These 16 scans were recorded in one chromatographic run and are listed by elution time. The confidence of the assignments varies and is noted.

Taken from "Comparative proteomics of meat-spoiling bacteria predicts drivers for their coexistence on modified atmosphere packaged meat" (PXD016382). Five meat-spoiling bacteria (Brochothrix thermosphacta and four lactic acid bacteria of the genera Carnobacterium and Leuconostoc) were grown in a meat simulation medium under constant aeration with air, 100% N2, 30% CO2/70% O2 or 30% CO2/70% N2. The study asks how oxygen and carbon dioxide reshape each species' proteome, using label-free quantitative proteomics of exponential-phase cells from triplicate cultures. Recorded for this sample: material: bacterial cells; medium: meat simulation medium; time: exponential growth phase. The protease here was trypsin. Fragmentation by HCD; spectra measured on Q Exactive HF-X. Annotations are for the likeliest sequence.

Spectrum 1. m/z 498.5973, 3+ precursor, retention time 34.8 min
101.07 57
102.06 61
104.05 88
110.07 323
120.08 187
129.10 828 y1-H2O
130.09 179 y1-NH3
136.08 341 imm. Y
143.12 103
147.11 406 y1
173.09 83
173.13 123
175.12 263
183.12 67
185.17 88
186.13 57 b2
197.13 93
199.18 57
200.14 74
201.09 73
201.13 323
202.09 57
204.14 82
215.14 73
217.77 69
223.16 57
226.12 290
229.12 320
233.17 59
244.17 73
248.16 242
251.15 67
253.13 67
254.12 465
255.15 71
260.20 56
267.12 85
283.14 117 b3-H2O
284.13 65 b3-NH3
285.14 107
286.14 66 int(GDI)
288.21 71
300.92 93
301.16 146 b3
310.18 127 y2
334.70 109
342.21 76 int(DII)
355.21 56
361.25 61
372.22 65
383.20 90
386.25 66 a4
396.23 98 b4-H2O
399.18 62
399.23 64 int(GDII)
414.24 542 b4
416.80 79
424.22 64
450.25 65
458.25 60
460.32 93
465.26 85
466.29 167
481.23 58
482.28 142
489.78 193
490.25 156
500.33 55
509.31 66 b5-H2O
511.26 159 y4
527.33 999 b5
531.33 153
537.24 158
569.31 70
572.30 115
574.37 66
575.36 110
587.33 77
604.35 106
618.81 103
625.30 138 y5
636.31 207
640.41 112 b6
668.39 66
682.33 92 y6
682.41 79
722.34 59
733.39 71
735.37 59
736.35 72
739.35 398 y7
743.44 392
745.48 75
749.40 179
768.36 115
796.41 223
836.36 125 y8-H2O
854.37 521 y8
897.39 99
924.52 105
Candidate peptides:
1. KGDIIIDGGNSNYK, 0.99
Modifications: none
Chemical formula: C64H104N18O23
Specificity: one end was not made by the enzyme

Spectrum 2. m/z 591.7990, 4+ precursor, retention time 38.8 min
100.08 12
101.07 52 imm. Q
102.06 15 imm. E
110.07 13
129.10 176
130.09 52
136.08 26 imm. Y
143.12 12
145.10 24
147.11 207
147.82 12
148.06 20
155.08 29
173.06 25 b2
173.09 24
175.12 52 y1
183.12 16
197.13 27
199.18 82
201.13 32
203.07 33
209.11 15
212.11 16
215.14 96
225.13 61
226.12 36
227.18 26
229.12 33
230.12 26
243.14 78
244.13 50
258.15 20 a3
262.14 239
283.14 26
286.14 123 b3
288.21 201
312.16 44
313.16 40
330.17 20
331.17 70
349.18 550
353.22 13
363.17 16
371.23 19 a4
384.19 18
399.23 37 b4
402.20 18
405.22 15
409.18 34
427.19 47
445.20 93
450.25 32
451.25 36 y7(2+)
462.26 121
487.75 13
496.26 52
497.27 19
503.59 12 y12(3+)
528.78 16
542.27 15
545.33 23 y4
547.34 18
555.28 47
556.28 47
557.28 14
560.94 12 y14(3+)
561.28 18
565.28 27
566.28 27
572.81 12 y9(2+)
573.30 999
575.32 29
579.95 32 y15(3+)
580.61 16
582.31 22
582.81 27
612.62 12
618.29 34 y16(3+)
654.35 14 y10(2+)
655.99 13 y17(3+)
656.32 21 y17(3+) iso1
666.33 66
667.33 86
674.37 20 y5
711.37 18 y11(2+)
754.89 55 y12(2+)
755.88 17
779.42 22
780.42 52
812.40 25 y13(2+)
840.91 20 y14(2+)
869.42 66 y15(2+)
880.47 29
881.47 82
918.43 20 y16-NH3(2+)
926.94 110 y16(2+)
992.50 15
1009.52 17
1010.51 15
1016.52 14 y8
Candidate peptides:
1. GDIIIDGGN[Deamidated]SNYKDNLEQNKR, 0.90
Modifications: deamidation on N9
Chemical formula: C98H158N30O38

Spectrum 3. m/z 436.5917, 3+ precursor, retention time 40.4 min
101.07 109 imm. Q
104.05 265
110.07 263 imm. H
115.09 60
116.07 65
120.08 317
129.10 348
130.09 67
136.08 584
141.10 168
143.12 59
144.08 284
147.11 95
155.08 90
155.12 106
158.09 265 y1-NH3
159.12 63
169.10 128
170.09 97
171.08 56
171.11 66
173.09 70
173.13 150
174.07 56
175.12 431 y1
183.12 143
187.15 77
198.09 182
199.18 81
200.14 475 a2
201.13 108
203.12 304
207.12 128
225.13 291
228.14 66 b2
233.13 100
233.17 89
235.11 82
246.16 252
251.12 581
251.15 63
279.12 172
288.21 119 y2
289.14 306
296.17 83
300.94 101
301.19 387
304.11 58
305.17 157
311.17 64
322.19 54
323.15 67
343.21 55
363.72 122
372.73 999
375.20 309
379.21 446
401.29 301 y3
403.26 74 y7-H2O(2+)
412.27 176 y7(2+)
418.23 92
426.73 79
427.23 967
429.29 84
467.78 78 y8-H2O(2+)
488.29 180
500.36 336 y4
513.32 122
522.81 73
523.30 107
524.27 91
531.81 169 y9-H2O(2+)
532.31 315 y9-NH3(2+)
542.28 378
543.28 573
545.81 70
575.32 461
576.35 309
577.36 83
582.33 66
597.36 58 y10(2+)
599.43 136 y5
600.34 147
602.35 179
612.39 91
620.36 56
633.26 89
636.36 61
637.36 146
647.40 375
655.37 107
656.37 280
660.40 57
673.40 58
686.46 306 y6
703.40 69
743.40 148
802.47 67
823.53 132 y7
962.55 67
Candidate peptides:
1. NLQEHSVVLIR, 0.99
Modifications: none
Chemical formula: C57H98N18O17
Specificity: one end was not made by the enzyme

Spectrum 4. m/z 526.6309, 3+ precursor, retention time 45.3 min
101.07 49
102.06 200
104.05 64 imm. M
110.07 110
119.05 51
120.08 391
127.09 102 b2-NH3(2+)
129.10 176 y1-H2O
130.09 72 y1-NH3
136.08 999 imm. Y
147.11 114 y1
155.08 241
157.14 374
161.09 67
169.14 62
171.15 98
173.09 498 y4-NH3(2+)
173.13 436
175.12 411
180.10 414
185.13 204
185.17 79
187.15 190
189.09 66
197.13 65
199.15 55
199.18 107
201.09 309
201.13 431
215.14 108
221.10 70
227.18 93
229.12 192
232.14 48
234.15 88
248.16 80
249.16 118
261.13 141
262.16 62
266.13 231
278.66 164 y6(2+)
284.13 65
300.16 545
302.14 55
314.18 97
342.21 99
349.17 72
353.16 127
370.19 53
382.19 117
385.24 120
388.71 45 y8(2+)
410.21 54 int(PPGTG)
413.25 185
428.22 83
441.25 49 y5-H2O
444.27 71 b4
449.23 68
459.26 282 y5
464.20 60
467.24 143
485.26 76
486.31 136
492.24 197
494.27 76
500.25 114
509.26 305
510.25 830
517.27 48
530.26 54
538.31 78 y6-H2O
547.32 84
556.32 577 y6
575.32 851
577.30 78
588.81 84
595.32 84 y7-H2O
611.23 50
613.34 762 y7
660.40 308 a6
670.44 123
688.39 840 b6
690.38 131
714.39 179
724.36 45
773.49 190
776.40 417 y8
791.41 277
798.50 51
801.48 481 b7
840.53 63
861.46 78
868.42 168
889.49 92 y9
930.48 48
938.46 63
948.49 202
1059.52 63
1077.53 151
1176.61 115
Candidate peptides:
1. RLSSMILYGPPGTGK as its M+1 isotope, 0.99
Modifications: none
Chemical formula: C70H117N19O20S

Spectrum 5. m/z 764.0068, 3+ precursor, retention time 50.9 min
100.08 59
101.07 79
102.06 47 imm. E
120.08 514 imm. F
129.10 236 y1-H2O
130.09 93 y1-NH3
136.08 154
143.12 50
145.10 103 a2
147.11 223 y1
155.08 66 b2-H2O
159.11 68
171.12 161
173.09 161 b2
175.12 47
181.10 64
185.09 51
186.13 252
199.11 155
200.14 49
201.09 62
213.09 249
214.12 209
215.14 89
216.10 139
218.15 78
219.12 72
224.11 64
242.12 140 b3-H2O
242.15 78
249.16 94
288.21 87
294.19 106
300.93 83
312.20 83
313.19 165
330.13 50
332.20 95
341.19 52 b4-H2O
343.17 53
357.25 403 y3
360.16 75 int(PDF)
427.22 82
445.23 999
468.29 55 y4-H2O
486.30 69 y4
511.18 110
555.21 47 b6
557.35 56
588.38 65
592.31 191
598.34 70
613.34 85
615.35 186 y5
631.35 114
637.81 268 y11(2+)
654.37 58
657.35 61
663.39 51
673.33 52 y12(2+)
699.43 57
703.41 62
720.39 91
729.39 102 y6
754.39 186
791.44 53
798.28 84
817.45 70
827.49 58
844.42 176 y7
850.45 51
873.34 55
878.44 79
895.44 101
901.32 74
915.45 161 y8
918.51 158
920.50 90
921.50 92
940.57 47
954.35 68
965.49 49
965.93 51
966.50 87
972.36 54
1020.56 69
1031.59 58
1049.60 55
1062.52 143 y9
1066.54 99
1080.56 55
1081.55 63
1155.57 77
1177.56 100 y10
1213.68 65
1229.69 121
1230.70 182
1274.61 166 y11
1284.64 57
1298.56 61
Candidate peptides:
1. ATSVGDEGGFAPDFADNEEPLK + an aluminium ion in place of three protons (+23.958 Da) (site open), 0.90

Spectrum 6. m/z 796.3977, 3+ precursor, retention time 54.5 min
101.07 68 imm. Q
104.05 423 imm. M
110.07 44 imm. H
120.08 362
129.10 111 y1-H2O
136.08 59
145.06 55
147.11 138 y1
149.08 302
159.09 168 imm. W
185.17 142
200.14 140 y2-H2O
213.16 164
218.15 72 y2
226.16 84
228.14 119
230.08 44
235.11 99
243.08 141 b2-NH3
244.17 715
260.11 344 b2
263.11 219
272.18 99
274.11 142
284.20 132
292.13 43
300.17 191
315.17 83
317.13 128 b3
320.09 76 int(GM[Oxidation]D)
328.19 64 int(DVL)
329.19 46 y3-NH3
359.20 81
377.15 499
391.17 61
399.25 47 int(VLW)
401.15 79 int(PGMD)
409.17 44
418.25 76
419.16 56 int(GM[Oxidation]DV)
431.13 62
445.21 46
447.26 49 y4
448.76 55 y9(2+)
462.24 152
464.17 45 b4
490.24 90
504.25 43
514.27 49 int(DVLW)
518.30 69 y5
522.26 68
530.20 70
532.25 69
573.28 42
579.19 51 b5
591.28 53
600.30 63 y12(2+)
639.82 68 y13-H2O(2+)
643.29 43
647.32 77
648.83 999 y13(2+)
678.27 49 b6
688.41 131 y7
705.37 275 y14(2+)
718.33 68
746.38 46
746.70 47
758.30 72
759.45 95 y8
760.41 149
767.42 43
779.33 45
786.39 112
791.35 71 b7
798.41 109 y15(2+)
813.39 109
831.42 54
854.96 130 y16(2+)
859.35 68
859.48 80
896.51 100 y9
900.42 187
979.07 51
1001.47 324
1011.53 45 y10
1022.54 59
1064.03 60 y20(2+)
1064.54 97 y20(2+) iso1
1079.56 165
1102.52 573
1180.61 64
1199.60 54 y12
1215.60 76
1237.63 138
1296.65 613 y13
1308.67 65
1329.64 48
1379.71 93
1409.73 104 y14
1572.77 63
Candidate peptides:
1. MQGM[Oxidation]DVLWLPGMDHAGIATQAK as its M+1 isotope, 0.99
Modifications: oxidation on M4
Chemical formula: C103H164N28O31S3

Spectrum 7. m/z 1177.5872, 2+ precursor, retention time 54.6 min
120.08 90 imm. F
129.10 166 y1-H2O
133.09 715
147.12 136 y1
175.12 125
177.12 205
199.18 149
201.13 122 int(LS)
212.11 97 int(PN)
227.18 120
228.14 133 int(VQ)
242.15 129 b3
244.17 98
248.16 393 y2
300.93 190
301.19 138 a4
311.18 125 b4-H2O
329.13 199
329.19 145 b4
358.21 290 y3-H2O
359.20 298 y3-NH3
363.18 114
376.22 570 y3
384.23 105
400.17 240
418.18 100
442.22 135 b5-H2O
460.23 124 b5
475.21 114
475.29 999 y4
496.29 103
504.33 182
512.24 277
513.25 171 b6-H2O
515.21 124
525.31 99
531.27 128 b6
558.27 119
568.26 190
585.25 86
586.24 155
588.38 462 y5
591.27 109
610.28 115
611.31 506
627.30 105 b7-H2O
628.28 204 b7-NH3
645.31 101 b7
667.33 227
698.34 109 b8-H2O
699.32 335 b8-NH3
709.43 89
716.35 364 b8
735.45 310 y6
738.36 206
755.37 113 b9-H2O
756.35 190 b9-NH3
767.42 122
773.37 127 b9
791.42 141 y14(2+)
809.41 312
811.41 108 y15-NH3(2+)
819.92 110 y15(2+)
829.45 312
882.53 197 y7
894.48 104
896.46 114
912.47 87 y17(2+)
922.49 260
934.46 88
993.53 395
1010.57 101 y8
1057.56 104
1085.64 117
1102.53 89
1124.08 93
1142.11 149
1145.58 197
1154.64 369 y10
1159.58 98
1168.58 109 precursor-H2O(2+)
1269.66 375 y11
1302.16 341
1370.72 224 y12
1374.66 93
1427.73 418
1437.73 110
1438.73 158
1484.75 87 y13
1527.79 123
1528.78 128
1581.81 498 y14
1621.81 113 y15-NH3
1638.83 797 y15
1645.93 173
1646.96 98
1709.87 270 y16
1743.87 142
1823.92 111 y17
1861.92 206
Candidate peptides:
1. GALSMANAGPNTN[Deamidated]GSQFFIVQTK, 0.99
Modifications: deamidation on N13
Chemical formula: C102H160N28O34S

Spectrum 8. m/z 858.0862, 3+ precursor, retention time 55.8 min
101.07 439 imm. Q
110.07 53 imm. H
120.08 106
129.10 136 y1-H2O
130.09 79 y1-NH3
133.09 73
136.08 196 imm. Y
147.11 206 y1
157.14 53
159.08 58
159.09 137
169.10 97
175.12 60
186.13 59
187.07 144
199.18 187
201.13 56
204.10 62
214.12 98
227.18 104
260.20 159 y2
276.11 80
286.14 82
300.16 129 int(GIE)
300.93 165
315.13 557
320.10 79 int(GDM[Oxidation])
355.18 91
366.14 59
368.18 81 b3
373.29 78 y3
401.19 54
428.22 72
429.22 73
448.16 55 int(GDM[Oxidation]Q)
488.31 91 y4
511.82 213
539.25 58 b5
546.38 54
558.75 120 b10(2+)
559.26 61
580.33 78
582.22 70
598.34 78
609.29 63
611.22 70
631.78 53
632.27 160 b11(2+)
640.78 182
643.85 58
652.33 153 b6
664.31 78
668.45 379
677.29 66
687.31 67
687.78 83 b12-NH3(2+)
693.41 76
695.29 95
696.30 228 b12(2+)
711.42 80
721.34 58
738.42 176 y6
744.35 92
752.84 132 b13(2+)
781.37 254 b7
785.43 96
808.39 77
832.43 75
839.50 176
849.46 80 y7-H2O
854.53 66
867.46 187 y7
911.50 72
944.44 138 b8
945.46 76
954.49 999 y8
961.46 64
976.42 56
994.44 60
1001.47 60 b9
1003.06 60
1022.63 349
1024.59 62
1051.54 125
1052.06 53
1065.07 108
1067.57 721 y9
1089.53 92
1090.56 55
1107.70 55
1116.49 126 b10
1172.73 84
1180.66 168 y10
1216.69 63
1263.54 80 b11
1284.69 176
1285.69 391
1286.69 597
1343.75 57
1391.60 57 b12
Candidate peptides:
1. MVHNGIEYGDM[Oxidation]QLISESYDILK as its M+1 isotope, 0.99
Modifications: oxidation on M11
Chemical formula: C112H175N27O38S2

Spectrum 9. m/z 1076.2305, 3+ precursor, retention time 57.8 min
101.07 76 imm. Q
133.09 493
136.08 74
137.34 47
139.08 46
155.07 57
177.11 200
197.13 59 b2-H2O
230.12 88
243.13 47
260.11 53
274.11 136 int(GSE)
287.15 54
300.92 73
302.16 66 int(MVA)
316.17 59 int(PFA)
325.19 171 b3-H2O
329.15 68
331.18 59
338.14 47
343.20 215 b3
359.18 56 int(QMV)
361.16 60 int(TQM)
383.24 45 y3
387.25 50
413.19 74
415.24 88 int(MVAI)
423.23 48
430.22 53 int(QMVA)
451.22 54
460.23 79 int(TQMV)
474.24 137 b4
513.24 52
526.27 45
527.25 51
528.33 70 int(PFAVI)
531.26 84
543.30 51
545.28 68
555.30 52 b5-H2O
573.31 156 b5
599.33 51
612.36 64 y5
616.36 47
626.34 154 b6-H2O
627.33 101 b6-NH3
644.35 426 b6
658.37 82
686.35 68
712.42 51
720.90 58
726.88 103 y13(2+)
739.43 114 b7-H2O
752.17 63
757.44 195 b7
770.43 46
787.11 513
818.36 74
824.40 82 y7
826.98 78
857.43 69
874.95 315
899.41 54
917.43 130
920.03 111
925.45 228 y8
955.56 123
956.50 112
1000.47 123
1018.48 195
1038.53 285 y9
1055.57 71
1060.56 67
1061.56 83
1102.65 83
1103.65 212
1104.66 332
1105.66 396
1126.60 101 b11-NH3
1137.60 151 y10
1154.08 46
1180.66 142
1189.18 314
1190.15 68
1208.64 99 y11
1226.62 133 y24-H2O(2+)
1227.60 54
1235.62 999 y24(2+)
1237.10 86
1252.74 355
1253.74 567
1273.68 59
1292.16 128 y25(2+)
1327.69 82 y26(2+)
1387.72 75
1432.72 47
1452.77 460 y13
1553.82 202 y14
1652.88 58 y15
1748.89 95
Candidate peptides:
1. LTQMVAIPTTSGTGSEVTPFAVITD[Dehydrated]DQTHVK, 0.40
2. LTQMVAIPTTSGTGSEVTPFAVITDD[Dehydrated]QTHVK, 0.40
3. LTQMVAIPTTSGTGSEVTPFAVIT[Dehydrated]DDQTHVK, 0.10
4. none of these, 0.10
These differ only in where the modification sits.

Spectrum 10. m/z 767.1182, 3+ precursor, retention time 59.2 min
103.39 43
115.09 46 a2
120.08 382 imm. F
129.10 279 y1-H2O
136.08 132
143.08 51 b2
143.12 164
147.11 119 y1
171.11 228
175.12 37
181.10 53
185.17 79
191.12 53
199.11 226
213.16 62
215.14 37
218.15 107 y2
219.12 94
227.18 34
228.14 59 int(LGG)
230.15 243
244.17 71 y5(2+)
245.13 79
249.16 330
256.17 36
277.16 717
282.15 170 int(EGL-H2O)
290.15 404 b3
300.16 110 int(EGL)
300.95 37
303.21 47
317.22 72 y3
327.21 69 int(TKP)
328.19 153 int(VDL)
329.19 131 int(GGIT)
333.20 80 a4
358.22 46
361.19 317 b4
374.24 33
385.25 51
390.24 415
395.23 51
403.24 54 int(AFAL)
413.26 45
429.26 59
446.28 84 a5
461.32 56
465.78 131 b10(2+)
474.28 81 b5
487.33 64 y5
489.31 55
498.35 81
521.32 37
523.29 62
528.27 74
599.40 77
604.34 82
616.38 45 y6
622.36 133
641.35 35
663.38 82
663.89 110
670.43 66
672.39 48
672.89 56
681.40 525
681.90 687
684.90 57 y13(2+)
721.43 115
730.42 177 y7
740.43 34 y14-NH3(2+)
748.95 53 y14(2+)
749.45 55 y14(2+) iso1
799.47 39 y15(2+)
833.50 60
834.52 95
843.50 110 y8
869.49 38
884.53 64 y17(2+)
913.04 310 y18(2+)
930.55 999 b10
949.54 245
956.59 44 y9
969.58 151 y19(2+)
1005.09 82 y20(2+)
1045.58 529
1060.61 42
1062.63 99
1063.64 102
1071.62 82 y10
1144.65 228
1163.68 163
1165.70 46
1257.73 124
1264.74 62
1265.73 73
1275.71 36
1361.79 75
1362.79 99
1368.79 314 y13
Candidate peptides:
1. AAFALGGITKPTVDLLNEGLVAK as its M+1 isotope, 0.99
Modifications: none
Chemical formula: C105H176N26O31

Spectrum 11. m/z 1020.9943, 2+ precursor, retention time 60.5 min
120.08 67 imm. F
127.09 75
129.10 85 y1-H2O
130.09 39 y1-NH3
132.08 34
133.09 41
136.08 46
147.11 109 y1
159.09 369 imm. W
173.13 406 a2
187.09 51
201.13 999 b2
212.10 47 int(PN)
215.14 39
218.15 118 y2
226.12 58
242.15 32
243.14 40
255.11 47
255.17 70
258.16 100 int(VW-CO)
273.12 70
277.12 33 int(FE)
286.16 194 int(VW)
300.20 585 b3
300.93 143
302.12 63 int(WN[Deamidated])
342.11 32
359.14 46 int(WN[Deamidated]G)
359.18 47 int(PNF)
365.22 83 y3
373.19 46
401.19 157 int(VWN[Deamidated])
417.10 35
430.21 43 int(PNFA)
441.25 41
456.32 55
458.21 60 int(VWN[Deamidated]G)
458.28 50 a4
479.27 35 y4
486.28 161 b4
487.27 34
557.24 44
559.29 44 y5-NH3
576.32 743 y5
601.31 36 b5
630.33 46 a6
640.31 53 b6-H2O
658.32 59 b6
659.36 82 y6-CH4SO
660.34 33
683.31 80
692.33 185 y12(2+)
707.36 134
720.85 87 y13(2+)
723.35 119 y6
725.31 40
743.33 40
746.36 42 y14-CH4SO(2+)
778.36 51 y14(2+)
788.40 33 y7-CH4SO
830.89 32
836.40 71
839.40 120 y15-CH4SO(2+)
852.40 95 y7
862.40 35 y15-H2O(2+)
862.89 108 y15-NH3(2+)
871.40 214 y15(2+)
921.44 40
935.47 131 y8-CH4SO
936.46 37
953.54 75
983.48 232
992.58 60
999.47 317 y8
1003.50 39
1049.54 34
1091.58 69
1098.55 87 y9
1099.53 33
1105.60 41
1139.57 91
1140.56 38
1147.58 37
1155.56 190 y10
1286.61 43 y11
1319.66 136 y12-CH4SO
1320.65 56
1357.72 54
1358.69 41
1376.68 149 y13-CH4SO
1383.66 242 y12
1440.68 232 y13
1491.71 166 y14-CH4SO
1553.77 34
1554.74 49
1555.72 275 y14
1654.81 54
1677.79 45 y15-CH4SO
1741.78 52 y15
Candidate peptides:
1. TVVWN[Deamidated]GPMGVFEM[Oxidation]PNFAK, 0.90
2. TVVWN[Deamidated]GPM[Oxidation]GVFEMPNFAK, 0.10
These differ only in where the modification sits.
Modifications: deamidation on N5 and oxidation on M13
Chemical formula: C94H137N21O26S2

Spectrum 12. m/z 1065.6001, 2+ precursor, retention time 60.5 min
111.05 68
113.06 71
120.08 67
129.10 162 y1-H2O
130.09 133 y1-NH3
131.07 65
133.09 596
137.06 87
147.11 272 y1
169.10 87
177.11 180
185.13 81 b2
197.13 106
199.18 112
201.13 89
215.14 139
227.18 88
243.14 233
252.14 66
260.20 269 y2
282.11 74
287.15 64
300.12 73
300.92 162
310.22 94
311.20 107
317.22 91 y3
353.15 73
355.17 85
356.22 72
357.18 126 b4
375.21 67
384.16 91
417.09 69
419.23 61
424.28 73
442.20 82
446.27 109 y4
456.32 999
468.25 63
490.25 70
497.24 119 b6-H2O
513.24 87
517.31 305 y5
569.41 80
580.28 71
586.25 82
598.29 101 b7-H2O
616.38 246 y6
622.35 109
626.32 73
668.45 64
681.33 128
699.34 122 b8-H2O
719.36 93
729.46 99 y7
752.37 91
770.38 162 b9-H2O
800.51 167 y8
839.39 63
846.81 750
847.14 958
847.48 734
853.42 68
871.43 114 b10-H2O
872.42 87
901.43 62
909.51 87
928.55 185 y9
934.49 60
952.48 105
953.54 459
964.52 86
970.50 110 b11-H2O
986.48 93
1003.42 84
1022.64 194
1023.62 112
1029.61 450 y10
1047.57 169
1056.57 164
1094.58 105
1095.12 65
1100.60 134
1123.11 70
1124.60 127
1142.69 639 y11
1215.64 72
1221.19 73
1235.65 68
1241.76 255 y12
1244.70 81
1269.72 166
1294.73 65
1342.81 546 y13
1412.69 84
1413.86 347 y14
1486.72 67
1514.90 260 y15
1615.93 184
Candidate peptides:
1. IAGDGTTTATVLTQAIVAEGLK, 0.99
Modifications: none
Chemical formula: C92H160N24O33
Specificity: one end was not made by the enzyme

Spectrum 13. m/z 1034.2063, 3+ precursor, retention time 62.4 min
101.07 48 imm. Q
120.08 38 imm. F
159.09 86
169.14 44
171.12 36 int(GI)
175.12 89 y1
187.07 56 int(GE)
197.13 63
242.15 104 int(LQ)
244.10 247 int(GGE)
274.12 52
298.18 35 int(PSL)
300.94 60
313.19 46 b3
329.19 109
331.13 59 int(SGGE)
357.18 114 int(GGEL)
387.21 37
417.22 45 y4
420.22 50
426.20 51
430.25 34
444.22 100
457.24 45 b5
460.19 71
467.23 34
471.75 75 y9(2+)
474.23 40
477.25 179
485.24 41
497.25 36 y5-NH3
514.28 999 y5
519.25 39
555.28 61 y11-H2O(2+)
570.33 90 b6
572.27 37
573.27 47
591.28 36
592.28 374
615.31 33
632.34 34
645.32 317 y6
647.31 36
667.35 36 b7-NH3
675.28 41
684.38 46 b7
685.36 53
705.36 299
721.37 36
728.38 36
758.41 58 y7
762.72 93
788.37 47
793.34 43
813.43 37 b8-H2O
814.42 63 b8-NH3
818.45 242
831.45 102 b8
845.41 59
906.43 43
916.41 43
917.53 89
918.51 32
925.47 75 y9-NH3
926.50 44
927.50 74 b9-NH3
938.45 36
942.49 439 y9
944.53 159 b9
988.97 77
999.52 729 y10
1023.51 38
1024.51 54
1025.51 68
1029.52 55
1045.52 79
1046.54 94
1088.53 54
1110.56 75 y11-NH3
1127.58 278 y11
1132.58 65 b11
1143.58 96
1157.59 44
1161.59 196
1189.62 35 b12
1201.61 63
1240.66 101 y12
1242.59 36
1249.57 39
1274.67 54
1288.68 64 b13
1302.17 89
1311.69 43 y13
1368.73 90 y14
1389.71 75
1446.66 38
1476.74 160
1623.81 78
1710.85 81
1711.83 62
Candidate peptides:
1. LAQSGINFIGMGVSGGELGALQGPSLMPGGQR as its M+1 isotope, 0.99
Modifications: none
Chemical formula: C133H219N39O42S2

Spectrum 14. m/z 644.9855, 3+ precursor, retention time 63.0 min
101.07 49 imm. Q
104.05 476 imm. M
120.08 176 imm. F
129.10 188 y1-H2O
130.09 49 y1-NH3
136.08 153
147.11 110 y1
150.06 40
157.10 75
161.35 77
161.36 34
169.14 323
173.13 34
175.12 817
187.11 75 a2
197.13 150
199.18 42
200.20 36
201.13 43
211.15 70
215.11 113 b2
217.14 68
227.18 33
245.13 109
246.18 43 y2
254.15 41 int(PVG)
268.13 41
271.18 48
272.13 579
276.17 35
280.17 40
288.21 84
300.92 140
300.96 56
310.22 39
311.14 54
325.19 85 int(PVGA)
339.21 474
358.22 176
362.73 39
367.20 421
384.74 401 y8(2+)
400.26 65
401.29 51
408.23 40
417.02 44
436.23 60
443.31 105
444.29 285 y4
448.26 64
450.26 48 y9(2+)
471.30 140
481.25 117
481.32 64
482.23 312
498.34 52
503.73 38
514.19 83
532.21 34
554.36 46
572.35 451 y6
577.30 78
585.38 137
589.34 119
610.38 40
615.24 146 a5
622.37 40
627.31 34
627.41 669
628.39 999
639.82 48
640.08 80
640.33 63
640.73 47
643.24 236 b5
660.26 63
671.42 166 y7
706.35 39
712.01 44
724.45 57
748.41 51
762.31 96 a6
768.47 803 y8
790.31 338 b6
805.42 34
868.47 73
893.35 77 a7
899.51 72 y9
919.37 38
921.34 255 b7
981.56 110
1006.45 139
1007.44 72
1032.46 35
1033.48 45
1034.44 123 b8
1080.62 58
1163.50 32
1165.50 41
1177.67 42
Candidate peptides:
1. VDFQEFMIMPVGAPTVK plus an aluminium ion in place of three protons (+23.958 Da), site not determined, 0.90

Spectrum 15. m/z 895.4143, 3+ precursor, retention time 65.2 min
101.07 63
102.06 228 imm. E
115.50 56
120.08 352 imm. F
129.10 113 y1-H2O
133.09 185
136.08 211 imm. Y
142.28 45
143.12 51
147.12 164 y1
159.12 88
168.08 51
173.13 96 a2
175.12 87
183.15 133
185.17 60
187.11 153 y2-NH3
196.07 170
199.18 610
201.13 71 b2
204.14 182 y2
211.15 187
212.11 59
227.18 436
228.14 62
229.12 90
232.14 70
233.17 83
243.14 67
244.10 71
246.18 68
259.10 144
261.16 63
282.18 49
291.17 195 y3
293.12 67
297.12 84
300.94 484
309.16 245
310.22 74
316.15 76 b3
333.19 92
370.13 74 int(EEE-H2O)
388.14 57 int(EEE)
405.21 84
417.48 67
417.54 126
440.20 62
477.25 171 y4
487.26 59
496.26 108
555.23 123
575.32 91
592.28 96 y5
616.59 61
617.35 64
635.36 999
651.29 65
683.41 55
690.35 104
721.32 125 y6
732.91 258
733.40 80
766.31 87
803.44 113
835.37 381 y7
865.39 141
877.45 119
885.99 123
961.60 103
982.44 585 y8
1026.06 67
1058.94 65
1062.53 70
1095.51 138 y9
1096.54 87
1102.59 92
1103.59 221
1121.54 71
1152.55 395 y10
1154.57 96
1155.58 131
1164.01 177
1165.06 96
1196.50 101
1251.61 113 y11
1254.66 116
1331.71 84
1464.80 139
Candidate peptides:
1. ISDFGM[Oxidation]DVYEEEVGLFNEDWSGK as its M+2 isotope, 0.90
Modifications: oxidation on M6
Chemical formula: C119H168N26O43S

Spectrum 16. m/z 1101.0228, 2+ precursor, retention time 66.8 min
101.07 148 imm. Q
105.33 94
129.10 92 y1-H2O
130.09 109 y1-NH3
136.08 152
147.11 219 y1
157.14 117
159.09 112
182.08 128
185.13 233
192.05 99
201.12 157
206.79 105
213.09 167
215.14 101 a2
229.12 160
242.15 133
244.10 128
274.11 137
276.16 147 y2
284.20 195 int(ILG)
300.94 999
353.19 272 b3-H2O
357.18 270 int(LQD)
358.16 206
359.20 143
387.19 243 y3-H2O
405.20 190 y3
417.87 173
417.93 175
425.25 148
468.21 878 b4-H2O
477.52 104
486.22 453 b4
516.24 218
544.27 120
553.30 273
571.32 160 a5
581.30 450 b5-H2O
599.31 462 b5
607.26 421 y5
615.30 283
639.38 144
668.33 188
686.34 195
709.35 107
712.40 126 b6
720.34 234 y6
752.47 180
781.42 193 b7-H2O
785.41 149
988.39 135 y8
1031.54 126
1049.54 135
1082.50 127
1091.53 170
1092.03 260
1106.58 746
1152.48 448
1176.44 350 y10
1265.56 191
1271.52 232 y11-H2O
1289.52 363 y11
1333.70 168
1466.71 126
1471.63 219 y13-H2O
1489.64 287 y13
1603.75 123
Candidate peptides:
1. ELQDIISILGMDELSDEEK, carrying an aluminium ion in place of three protons (+23.958 Da) at an undetermined site, 0.90